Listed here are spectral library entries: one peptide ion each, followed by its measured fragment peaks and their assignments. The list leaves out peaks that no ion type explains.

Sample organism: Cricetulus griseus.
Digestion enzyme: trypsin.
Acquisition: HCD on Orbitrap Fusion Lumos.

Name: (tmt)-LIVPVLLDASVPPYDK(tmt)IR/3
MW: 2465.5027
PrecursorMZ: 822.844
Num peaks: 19
169.134 99 internal VP-CO
175.119 172 y1
197.128 137 internal VP
230.170 634 whole tag
310.213 127 internal IVP
315.260 132 a1
343.255 431 b1
456.338 491 b2
473.202 115 internal PPYD
555.407 999 b3
559.332 450 y7++
645.459 156 y3
751.528 634 b5
864.614 373 b6
1020.606 160 y6
1092.719 178 b8
1100.636 109 y7-NH3
1117.657 751 y7
1232.784 122 b10-H2O
Conf.: confident, 99%

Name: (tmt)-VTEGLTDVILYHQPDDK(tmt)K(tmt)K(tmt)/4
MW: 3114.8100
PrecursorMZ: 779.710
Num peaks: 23
136.076 94 imm Y
230.170 999 whole tag
301.244 73 a1
329.239 104 b1
376.277 373 y1
545.901 108 y3++
559.330 58 b3
561.678 54 y8+++
603.413 67 y4++
616.352 211 b4
709.454 321 y6++
729.435 150 b5
764.973 91 y7-NH3++
842.013 72 y8++
842.514 142 y8++ M+1
923.544 53 y9++
924.046 105 y9++ M+1
945.511 482 b7
1044.579 272 b8
1157.662 107 b9
1270.749 65 b10
1417.899 69 y6
1418.901 78 y6 M+1
Conf.: confident, 99%

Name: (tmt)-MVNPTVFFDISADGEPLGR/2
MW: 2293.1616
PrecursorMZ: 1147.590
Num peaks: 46
120.081 63 imm F
158.092 35 y1-NH3
175.119 149 y1
183.149 87 internal PL-CO
201.123 35 internal TV
211.144 70 internal PL
212.103 37 internal NP
215.114 35 y2-NH3
230.170 857 whole tag
232.140 42 y2
268.166 40 internal PLG
280.166 35 internal PTV-H2O
298.176 41 internal PTV
333.216 340 a1
361.211 706 b1
410.171 50 internal FFD
425.251 194 y4-NH3
432.284 164 a2
442.277 572 y4
460.279 405 b2
546.328 119 a3
574.323 517 b3
628.342 999 y6
671.374 60 b4
707.340 61 internal PTVFFD
726.342 34 y7-NH3
743.368 50 y7
744.429 61 a5
754.412 56 b5-H2O
772.423 176 b5
843.496 68 a6
853.481 52 b6-H2O
871.492 157 b6
901.438 105 y9
1014.522 472 y10
1018.560 70 b7
1129.549 79 y11
1276.618 83 y12
1280.655 104 b9
1423.687 199 y13
1522.754 77 y14
1623.801 48 y15
1720.856 266 y16
1817.873 35 y17-NH3
1834.897 102 y17
1933.965 55 y18
Conf.: confident, 99%

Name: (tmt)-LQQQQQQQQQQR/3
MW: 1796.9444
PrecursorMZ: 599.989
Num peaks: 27
175.119 383 y1
230.170 563 whole tag
257.124 175 internal QQ
303.178 113 y2
315.259 185 a1
343.255 754 b1
385.183 76 internal QQQ
414.209 82 y3-NH3
431.236 208 y3
443.318 74 a2
454.287 74 b2-NH3
471.313 999 b2
542.269 103 y4-NH3
559.296 221 y4
571.378 168 a3
670.329 182 y5-NH3
687.354 301 y5
699.436 166 a4
727.431 391 b4
798.387 194 y6-NH3
815.412 322 y6
855.489 186 b5
926.446 146 y7-NH3
943.469 299 y7
983.548 89 b6
1054.505 99 y8-NH3
1071.528 115 y8
Conf.: confident, 99%

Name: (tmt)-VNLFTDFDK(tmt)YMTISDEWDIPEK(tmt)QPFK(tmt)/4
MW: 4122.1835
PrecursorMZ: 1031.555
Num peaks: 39
120.081 89 imm F
136.076 48 imm Y
159.092 51 imm W
230.170 999 whole tag
301.244 158 a1
329.239 175 b1
376.276 264 y1
443.281 202 b2
523.344 40 y2
528.371 100 a3
553.361 110 y5++
556.366 170 b3
584.361 64 internal PEK(tmt)
620.397 639 y3
666.408 440 y7++
675.439 45 a4
703.434 140 b4
712.419 126 internal PEK(tmt)Q
722.950 262 y8++
730.445 41 y4-H2O
731.429 83 y4-NH3
748.454 95 y4
769.934 107 b9++
851.466 114 b10++
916.985 105 b11++
917.487 134 b11++ M+1
919.508 257 b6
967.510 114 b12++
1024.054 53 b13++
1024.554 88 b13++ M+1
1116.577 47 b15-NH3++
1125.084 94 b15++
1125.584 167 b15++ M+1
1181.603 203 b8
1189.604 62 b16++
1190.104 113 b16++ M+1
1234.755 42 y6
1331.808 330 y7
1340.157 96 b18++
Conf.: confident, 99%

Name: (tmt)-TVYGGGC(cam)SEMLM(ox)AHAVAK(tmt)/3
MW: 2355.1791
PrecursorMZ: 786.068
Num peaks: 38
181.109 123 internal AH-CO
199.071 65 internal SE-H2O
209.103 250 internal AH
217.082 64 internal SE
230.170 806 whole tag
280.141 73 internal AHA
303.223 62 a1
331.219 224 b1
376.277 455 y1
377.743 160 y5++
402.292 62 a2
430.287 247 b2
447.313 759 y2
546.382 791 y3
565.356 54 a3
593.350 276 b3
617.419 999 y4
650.372 145 b4
707.393 173 b5
754.478 378 y5
764.415 309 b6
825.515 236 y6
896.451 98 a7
908.552 190 y7-CH4SO
924.446 304 b7
983.483 55 a8
993.467 105 b8-H2O
1011.477 158 b8
1021.637 66 y8-CH4SO
1112.525 165 a9
1122.509 82 b9-H2O
1140.520 820 b9
1243.565 98 a10
1271.561 409 b10
1356.651 64 a11
1384.644 190 b11
1467.682 143 b12-CH4SO
1538.720 111 b13-CH4SO
Conf.: confident, 98%